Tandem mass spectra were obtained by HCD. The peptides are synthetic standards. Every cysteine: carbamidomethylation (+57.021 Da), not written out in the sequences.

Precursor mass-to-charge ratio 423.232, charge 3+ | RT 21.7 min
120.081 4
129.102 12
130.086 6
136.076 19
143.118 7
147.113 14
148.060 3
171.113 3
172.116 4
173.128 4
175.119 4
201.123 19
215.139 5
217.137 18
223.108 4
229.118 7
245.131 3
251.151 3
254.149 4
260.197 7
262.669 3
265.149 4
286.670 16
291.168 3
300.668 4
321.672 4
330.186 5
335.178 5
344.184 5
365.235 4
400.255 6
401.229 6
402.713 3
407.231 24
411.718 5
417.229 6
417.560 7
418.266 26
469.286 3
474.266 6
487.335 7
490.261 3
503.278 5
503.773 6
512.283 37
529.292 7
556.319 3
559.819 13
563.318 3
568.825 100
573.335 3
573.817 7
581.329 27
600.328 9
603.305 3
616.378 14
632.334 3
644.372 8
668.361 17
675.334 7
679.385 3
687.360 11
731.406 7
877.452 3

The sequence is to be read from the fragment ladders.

With a charge of 3+, the precursor at m/z 423.232 amounts to 1266.674 Da as a neutral molecule.

y fragments, read from the C-terminus, starting with one water and one proton (19.018):
y1 147.113: +128.095 = K
y2 260.197: +113.084 = L/I
y4 418.266: +158.069 = a gap (could be A + S, or G + T, in either order)
y5 581.329: +163.063 = Y
y6 668.361: +87.032 = S
From the last y ion to the whole peptide (MH+): 599.32 = an unresolved gap

Reading the b ions from the N-terminus, with a proton (1.007) as the start:
b2 245.131: +244.124 = a gap (could be F + P, or L/I + M, in either order)
b3 401.229: +156.098 = R
b4 529.292: +128.063 = Q
b5 600.328: +71.036 = A
b6 687.360: +87.032 = S

These steps get as far as [gap 244.124]RQASY[gap 158.069]LK, leaving the gaps open. I and L are not distinguished.

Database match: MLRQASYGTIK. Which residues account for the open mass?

The gap of 244.124 is ML, calculated 244.125.
The gap of 158.069 is GT, calculated 158.069.
The peptide's calculated mass is 1266.675 Da.

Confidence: very strong
Interpreted peaks:
147.113 → y1
260.197 → y2
418.266 → y4
581.329 → y5
291.168 → y5++
668.361 → y6
512.283 → y9++
568.825 → y10++
245.131 → b2
401.229 → b3
529.292 → b4
265.149 → b4++
600.328 → b5
300.668 → b5++
687.360 → b6
344.184 → b6++
129.102 → y1-H2O
130.086 → y1-NH3
400.255 → y4-H2O
563.318 → y5-H2O
503.278 → y9-H2O++
503.773 → y9-NH3++
559.819 → y10-H2O++
335.178 → b6-H2O++
217.137 → a2
417.229 → precursor-H2O+++
417.560 → precursor-NH3+++
215.139 → TI internal
469.286 → LRQA internal
136.076 → immonium Y